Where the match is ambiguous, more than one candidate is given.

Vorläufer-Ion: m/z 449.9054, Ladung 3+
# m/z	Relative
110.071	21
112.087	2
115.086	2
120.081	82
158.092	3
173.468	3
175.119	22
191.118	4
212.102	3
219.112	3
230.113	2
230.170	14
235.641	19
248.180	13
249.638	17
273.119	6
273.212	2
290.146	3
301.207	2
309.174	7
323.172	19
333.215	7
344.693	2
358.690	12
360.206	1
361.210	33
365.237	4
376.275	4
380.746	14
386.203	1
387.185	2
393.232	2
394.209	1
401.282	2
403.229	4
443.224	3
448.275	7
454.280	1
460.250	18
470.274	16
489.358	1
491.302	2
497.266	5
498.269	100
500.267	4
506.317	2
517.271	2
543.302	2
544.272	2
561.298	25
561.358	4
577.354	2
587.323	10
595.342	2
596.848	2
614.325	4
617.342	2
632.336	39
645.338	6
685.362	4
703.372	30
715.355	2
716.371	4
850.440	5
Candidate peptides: {"(tmt)-MHFAATGLDR": "secure, 99%"}
Formula: C56[13C]4H95N16[15N]O16S | Error: -1.8 ppm | Share of listed intensity explained: 81% | Bonds covered: 9 of 9 | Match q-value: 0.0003 | Protein match: DMAP1-binding domain-containing protein (CTHT_0022200, G0S415) | Protein's organism: Chaetomium thermophilum
Marked peaks: 110.071 [Imm-H], 112.087 [Imm-R-17], 120.081 [Imm-F], 158.092 [y1-17], 175.119 [y1], 191.118 [internal-FA-28], 212.102 [internal-ATG-18], 219.112 [internal-FA], 230.113 [internal-ATG], 230.170 [whole tag], 249.638 [b2^2], 273.119 [y2-17], 290.146 [y2], 323.172 [b3^2], 333.215 [a1], 358.690 [b4^2], 361.210 [b1], 386.203 [y3-17], 387.185 [internal-TGLD], 394.209 [b5^2], 403.229 [y3], 443.224 [y4-17], 460.250 [y4], 470.274 [a2], 498.269 [b2], 544.272 [y5-17], 561.298 [y5], 614.325 [y6-18], 617.342 [a3], 632.336 [y6], 645.338 [b3], 685.362 [y7-18], 703.372 [y7], 716.371 [b4], 850.440 [y8]

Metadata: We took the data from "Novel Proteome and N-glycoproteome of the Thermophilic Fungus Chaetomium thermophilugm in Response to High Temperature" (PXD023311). Sample from Thermochaetoides thermophila. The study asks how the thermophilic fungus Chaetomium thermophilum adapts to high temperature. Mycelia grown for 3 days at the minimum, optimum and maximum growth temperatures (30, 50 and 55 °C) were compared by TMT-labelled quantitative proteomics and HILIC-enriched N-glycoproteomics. Recorded for this sample: strain: CGMCC 3.17990; material: mycelium; medium: CCM medium; time: 3 days growth; temperature: 30, 50 and 55 °C mixed in one TMT set; fraction: 13. Enzyme: trypsin. Instrument used: Q Exactive Plus. Fragmentation used: HCD.